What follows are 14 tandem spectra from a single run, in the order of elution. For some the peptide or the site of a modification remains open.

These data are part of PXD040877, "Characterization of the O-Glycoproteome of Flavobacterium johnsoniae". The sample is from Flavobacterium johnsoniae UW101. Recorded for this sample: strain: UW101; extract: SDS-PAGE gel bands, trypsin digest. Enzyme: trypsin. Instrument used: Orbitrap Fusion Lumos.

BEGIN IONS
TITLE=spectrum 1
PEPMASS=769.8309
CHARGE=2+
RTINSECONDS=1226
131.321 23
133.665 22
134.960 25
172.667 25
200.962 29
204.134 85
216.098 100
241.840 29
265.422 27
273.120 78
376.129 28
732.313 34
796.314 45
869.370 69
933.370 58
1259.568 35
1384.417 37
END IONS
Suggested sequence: SQGFSVHTNDM[Oxidation]DGK
ID confidence: 0.90
Next best: -
Modifications: oxidation on M11
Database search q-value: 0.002
Residues the ladder does not order: S1-Q2, F4-V6, T8-D12, G13-K14
Peak identities: [(204.13, "y2"), (216.10, "b2"), (273.12, "b3"), (732.31, "y7-CH4SO"), (796.31, "y7"), (869.37, "y8-CH4SO"), (933.37, "y8"), (1259.57, "y12-CH4SO")]

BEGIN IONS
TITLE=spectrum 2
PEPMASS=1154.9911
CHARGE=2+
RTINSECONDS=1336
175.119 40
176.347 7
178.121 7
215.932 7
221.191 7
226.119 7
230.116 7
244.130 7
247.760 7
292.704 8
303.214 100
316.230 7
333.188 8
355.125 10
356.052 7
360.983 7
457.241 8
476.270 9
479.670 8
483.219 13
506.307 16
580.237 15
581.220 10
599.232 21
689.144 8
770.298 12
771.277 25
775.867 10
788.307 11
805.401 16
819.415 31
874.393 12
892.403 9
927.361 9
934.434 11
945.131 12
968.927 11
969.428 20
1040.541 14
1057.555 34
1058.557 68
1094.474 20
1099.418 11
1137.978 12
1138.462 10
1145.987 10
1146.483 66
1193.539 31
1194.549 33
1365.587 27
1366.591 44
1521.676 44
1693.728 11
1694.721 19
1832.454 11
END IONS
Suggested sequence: no peptide assigned

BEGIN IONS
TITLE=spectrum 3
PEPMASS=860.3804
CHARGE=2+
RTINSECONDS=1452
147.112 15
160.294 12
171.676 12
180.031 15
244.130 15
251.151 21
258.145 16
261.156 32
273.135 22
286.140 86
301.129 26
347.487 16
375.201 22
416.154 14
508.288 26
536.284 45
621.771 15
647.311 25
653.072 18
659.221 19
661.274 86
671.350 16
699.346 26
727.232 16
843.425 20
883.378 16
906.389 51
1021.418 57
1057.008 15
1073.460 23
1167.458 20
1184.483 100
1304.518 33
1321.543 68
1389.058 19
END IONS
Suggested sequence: N[Deamidated]GLIHYDSGDNSANNK
ID confidence: 0.95
Next best: -
Modifications: deamidation on N1
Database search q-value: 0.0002
Residues the ladder does not order: N1-L3, S8-D10, N11-A13
Peak identities: [(147.11, "y1"), (244.13, "y2-NH3"), (251.15, "int(IH)"), (258.15, "a3"), (261.16, "y2"), (273.14, "int(HY-CO)"), (286.14, "b3"), (301.13, "int(HY)"), (375.20, "y3"), (416.15, "int(HYD)"), (508.29, "a5"), (536.28, "b5"), (647.31, "y6"), (661.27, "y12(2+)"), (671.35, "a6"), (699.35, "b6"), (906.39, "y9"), (1021.42, "y10"), (1073.46, "b10"), (1167.46, "y11-NH3"), (1184.48, "y11"), (1304.52, "y12-NH3"), (1321.54, "y12")]

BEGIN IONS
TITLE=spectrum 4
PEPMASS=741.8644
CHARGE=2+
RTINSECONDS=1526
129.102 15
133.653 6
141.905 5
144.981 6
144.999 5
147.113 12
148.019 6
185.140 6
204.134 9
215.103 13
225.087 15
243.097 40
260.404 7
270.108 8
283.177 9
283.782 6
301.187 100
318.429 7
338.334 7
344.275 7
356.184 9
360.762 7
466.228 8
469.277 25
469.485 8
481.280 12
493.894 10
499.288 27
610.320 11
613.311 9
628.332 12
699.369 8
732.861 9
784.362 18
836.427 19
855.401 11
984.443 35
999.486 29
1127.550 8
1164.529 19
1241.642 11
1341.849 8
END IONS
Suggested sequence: [Acetyl]-EALQYHAEPTPGK
ID confidence: 0.75
Next best: something else - 0.25
Peak identities: [(129.10, "y1-H2O"), (147.11, "y1"), (204.13, "y2"), (215.10, "a2"), (225.09, "b2-H2O"), (243.10, "b2"), (283.18, "y3-H2O"), (301.19, "y3"), (356.18, "b3"), (466.23, "b4-H2O"), (481.28, "y5-H2O"), (499.29, "y5"), (610.32, "y6-H2O"), (628.33, "y6"), (699.37, "y7"), (732.86, "precursor-H2O(2+)"), (784.36, "b6"), (836.43, "y8"), (855.40, "b7"), (984.44, "b8"), (999.49, "y9"), (1127.55, "y10"), (1164.53, "b10-H2O")]

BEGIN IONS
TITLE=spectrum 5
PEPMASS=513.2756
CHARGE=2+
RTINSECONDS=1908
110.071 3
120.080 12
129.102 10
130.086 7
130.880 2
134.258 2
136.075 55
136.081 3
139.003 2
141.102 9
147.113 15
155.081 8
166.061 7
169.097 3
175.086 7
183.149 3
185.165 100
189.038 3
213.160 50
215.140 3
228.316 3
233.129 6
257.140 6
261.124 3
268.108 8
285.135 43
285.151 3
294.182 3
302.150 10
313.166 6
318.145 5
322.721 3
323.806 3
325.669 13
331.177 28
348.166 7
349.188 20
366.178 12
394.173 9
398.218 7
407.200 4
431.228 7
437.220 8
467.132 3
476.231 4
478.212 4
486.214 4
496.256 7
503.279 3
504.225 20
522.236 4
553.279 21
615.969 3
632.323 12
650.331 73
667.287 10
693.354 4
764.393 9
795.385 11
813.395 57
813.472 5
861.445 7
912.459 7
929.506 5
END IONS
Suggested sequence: IVYPGFW[Oxidation]K
ID confidence: 0.75
Next best: something else - 0.25
Peak identities: [(120.08, "immonium F"), (129.10, "y1-H2O"), (130.09, "y1-NH3"), (136.08, "immonium Y"), (147.11, "y1"), (155.08, "int(PG)"), (185.17, "a2"), (213.16, "b2"), (233.13, "int(YP-CO)"), (261.12, "int(YP)"), (302.15, "int(PGF)"), (318.15, "int(YPG)"), (325.67, "y5(2+)"), (331.18, "y2-H2O"), (349.19, "y2"), (407.20, "y6(2+)"), (496.26, "y3"), (504.23, "int(PGFW[Oxidation])"), (553.28, "y4"), (650.33, "y5"), (813.40, "y6"), (912.46, "y7")]

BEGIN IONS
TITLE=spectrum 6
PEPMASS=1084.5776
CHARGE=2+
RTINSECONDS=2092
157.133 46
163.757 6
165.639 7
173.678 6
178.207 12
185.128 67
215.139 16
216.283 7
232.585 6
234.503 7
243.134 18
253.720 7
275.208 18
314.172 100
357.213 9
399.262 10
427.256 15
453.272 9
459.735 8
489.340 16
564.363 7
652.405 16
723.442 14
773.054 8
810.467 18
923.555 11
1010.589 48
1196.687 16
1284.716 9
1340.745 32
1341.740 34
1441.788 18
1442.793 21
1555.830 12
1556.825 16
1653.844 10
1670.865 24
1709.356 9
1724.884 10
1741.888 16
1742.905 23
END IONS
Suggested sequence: ALEIANN[Deamidated]TGSSVSLSAYTIKK
ID confidence: 0.60
Next best: ALEIAN[Deamidated]NTGSSVSLSAYTIKK - 0.35
Peak identities (best match): [(157.13, "a2"), (185.13, "b2"), (215.14, "int(TI)"), (243.13, "int(LE)"), (275.21, "y2"), (314.17, "b3"), (399.26, "a4"), (427.26, "b4"), (489.34, "y4"), (652.41, "y5"), (723.44, "y6"), (810.47, "y7"), (923.56, "y8"), (1010.59, "y9"), (1196.69, "y11"), (1340.75, "y13"), (1341.74, "y13 13C"), (1441.79, "y14"), (1442.79, "y14 13C"), (1556.83, "y15"), (1653.84, "y16-NH3"), (1670.87, "y16"), (1724.88, "y17-NH3"), (1741.89, "y17"), (1742.91, "y17 13C")]

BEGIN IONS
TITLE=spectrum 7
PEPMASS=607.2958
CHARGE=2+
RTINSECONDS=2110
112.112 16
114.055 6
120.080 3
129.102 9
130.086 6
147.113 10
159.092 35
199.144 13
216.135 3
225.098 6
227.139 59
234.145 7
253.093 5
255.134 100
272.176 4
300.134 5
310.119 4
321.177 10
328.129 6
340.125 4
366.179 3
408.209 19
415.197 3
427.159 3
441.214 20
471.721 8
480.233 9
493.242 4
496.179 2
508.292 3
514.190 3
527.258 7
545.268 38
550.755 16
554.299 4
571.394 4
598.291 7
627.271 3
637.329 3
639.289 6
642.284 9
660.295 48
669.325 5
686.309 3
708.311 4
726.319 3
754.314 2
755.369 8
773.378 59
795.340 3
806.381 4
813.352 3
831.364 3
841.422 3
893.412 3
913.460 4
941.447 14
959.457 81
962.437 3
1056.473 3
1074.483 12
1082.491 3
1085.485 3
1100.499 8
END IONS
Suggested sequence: [Delta:H(2)C(2)]-IDWLDHSSSK
ID confidence: 0.60
Next best: something else - 0.40
Peak identities: [(112.11, "a1"), (129.10, "y1-H2O"), (130.09, "y1-NH3"), (147.11, "y1"), (159.09, "immonium W"), (216.14, "y2-H2O"), (225.10, "int(HS)"), (227.14, "a2"), (234.15, "y2"), (253.09, "int(DH)"), (255.13, "b2"), (321.18, "y3"), (340.13, "int(DHS)"), (366.18, "int(LDH)"), (408.21, "y4"), (415.20, "int(DWL)"), (427.16, "int(DHSS)"), (441.21, "b3"), (471.72, "y8-NH3(2+)"), (480.23, "y8(2+)"), (527.26, "y5-H2O"), (545.27, "y5"), (554.30, "b4"), (598.29, "precursor-H2O(2+)"), (642.28, "y6-H2O"), (660.30, "y6"), (669.33, "b5"), (755.37, "y7-H2O"), (773.38, "y7"), (806.38, "b6"), (893.41, "b7"), (941.45, "y8-H2O"), (959.46, "y8"), (962.44, "b8-H2O"), (1056.47, "y9-H2O"), (1074.48, "y9")]

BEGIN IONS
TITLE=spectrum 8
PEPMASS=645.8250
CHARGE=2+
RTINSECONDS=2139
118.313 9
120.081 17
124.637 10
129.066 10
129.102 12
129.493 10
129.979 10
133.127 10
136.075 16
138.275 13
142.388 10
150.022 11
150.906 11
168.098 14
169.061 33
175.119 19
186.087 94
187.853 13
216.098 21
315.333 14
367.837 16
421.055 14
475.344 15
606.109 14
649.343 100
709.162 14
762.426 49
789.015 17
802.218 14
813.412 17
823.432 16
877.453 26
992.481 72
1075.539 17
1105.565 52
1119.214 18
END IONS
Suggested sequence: GQIDDIGIW[Trp->Kynurenin]NR
ID confidence: 0.85
Next best: something else - 0.15
Modifications: oxidation to kynurenine on W9
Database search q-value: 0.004
Residues the ladder does not order: G1-Q2, G7-N10
Peak identities: [(169.06, "b2-NH3"), (175.12, "y1"), (186.09, "b2"), (649.34, "y5"), (762.43, "y6"), (877.45, "y7"), (992.48, "y8"), (1105.57, "y9")]

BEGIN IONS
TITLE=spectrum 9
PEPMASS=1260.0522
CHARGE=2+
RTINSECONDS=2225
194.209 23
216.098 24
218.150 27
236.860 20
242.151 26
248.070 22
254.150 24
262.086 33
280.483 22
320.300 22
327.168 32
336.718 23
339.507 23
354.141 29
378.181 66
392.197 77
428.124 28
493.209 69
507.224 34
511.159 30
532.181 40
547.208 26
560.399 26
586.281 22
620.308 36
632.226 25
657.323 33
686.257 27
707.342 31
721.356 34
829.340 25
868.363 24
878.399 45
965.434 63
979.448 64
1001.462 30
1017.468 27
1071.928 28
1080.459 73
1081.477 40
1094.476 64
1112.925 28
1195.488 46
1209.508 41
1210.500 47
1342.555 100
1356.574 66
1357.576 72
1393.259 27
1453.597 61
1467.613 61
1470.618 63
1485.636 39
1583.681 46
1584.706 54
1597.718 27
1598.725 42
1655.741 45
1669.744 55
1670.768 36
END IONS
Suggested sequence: unknown

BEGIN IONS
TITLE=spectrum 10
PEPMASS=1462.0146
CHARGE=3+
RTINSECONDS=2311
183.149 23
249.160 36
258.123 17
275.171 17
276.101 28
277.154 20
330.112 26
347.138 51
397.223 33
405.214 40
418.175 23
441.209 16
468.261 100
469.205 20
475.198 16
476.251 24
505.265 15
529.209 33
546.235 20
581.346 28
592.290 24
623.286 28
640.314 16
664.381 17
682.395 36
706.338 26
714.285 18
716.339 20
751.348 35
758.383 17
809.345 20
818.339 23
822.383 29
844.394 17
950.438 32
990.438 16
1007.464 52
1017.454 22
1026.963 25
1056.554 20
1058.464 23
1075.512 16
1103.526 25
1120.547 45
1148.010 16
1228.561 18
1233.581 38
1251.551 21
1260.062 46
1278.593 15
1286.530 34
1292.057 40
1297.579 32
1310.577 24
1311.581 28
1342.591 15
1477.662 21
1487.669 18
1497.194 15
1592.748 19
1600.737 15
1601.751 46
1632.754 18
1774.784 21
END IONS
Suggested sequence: YLQAM[Oxidation]QAQGIPIWAITPQNEPENPHNEPSMLM[Dioxidation]NSTEQK
ID confidence: 0.20
Next best: YLQAM[Oxidation]QAQGIPIWAITPQNEPENPHNEPSM[Dioxidation]LMNSTEQK - 0.15; something else - 0.65
Peak identities (best match): [(249.16, "a2"), (275.17, "y2"), (277.15, "b2"), (347.14, "int(QAM[Oxidation])"), (397.22, "int(PIW)"), (405.21, "b3"), (418.18, "int(AM[Oxidation]QA)"), (441.21, "int(TPQN)"), (468.26, "int(PIWA)"), (469.21, "int(PQNE)"), (475.20, "int(QAM[Oxidation]Q)"), (476.25, "b4"), (505.27, "y4"), (581.35, "int(PIWAI)"), (592.29, "y5"), (623.29, "b5"), (682.40, "int(PIWAIT)"), (706.34, "y6"), (751.35, "b6"), (758.38, "b7-CH4SO"), (822.38, "b7"), (950.44, "b8"), (990.44, "b9-NH3"), (1007.46, "b9"), (1056.55, "b10-CH4SO"), (1103.53, "b10-NH3"), (1120.55, "b10"), (1292.06, "y22(2+)"), (1297.58, "y11"), (1342.59, "y23(2+)"), (1592.75, "b28(2+)"), (1632.75, "y28(2+)"), (1774.78, "y15")]

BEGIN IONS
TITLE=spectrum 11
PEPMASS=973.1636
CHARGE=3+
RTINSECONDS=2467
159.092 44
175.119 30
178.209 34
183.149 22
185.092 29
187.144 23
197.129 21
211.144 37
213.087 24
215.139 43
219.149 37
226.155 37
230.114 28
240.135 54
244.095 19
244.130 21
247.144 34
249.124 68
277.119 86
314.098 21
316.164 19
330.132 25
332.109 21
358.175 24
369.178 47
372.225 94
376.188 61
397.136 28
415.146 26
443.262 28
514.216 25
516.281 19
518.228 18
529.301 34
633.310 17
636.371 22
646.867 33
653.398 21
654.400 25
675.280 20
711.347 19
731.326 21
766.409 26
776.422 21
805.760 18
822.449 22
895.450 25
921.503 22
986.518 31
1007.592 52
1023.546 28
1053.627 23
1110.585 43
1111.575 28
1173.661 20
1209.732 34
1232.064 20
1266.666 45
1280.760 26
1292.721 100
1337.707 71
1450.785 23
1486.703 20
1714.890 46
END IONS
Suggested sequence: VDDTTWNLTGVYTIAGVSKEYQTQVK with an M+1 precursor
ID confidence: 0.90
Next best: -
Modifications: none
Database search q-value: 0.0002
Residues the ladder does not order: V1-D3, T4-L8, T9-V11, G16-V17, Y21-K26
Peak identities: [(159.09, "immonium W"), (244.13, "int(GVS)"), (314.10, "int(DDT-H2O)"), (330.13, "b3"), (332.11, "int(DDT)"), (372.23, "int(GVSK)"), (514.22, "b5-H2O"), (766.41, "y6"), (776.42, "y14(2+)"), (895.45, "y7"), (986.52, "y18(2+)"), (1023.55, "y8"), (1110.59, "y9"), (1266.67, "y11"), (1337.71, "y12"), (1450.79, "y13"), (1714.89, "y15")]

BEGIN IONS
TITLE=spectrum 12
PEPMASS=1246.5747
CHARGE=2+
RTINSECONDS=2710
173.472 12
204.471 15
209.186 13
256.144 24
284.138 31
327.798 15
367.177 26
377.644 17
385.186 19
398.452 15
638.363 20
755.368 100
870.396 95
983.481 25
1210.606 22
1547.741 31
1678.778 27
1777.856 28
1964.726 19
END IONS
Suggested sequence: ESNPWTVMSSYNLIN[Deamidated]GTYTSAR
ID confidence: 0.90
Next best: -
Modifications: deamidation on N15
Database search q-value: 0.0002
Residues the ladder does not order: E1-T6, S9-Y11, N12-L13, G16-R22
Peak identities: [(256.14, "int(PW-CO)"), (284.14, "int(PW)"), (367.18, "int(PWT-H2O)"), (385.19, "int(PWT)"), (755.37, "y7"), (870.40, "y8"), (983.48, "y9"), (1210.61, "y11"), (1547.74, "y14"), (1678.78, "y15"), (1777.86, "y16")]

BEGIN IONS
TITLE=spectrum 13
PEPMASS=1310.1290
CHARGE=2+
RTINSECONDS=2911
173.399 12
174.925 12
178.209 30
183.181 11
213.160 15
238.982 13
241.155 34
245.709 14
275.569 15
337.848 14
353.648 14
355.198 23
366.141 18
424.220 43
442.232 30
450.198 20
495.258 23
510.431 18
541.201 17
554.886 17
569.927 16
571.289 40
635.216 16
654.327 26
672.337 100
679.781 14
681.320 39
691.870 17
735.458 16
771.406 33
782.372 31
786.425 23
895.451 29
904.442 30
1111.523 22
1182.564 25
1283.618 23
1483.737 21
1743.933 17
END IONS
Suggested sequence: [Delta:H(2)C(2)]-LTGGSFTVDMTSLTATDLTGEYQGK
ID confidence: 0.90
Next best: -
Modifications: an acetaldehyde adduct on the N-terminus
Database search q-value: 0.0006
Residues the ladder does not order: L1-T2, F6-D9, M10-T11, S12-L13, T16-D17, G20-E21, Y22-K25
Peak identities: [(213.16, "a2"), (241.16, "b2"), (355.20, "b4"), (424.22, "b5-H2O"), (442.23, "b5"), (495.26, "y4"), (571.29, "b6-H2O"), (672.34, "b7-H2O"), (681.32, "y6"), (771.41, "b8-H2O"), (782.37, "y7"), (895.45, "y8"), (904.44, "b9"), (1111.52, "y10"), (1182.56, "y11"), (1283.62, "y12"), (1483.74, "y14")]

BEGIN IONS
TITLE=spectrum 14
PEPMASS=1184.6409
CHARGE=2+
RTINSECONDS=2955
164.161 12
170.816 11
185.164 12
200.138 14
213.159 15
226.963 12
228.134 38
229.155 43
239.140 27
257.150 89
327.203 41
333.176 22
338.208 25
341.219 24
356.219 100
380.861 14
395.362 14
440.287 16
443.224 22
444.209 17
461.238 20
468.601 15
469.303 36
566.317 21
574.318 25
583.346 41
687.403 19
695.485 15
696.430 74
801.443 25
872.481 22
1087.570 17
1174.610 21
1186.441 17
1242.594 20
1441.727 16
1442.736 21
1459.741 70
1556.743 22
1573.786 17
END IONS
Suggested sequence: [Acetyl]-TIVINLVNPTSSGGTANLLQDAK
ID confidence: 0.90
Next best: -
Modifications: acetylation on the N-terminus
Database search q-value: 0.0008
Residues the ladder does not order: T1-I2, P9-S11, G13-T15, D21-K23
Peak identities: [(185.16, "int(IV-CO)"), (200.14, "y2-H2O"), (213.16, "int(IV)"), (228.13, "int(IN)"), (229.16, "a2"), (239.14, "b2-H2O"), (257.15, "b2"), (327.20, "int(VIN)"), (333.18, "y3"), (338.21, "b3-H2O"), (341.22, "int(INL)"), (356.22, "b3"), (440.29, "int(IVIN)"), (443.22, "y4-H2O"), (444.21, "y4-NH3"), (461.24, "y4"), (469.30, "b4"), (566.32, "b5-NH3"), (574.32, "y5"), (583.35, "b5"), (687.40, "y6"), (696.43, "b6"), (801.44, "y7"), (872.48, "y8"), (1087.57, "y11"), (1174.61, "y12"), (1441.73, "y15-H2O"), (1442.74, "y15-H2O 13C"), (1459.74, "y15"), (1556.74, "y16-NH3"), (1573.79, "y16")]